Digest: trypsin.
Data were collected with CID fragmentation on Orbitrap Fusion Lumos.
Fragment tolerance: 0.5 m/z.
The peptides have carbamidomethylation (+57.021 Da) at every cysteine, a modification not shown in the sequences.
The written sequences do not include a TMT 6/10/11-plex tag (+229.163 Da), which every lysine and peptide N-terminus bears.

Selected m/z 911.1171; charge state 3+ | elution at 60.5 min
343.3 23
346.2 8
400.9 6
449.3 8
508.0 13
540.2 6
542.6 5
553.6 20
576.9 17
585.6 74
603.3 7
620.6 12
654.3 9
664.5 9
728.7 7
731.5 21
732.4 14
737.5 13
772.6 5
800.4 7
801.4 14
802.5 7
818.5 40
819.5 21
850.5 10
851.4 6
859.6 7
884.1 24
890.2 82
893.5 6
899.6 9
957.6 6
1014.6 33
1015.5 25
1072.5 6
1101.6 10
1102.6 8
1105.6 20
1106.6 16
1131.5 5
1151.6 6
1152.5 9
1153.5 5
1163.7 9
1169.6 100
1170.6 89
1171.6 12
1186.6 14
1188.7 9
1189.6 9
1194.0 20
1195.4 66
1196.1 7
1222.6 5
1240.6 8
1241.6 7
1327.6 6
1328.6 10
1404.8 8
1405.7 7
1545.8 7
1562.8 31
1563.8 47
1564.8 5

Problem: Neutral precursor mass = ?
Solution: 2730.329 Da [(m/z − 1.00728) × 3].

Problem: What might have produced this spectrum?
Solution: IPYQSPVSSSESAPGTIM[Oxidation]NGHGGGR - confident

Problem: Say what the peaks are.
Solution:
ion	m/z
b1	343.3
y4	346.2
y6	540.2
y12^2	585.6
b3	603.3
y13^2	620.6
y7	654.3
y14^2	664.5
y15^2	728.7
b4	731.5
b12-18^2	737.5
y16^2	772.6
b5-18	800.4
y8	801.4
y8 iso1	802.5
b5	818.5
b5 iso1	819.5
b7	1014.6
y10	1015.5
y11	1072.5
b8	1101.6
b8 iso1	1102.6
y12-18	1151.6
y12-17	1152.5
y12-17 iso1	1153.5
y12	1169.6
y12 iso1	1170.6
b9	1188.7
b21^2	1194.0
y24^2	1195.4
y13	1240.6
y13 iso1	1241.6
y14	1327.6
b11	1404.8
b11 iso1	1405.7
b13-17	1545.8
b13	1562.8

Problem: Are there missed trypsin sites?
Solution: No, none.

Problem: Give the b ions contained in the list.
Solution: b1, b3, b4, b5, b7, b8, b9, b11, b13 and b21.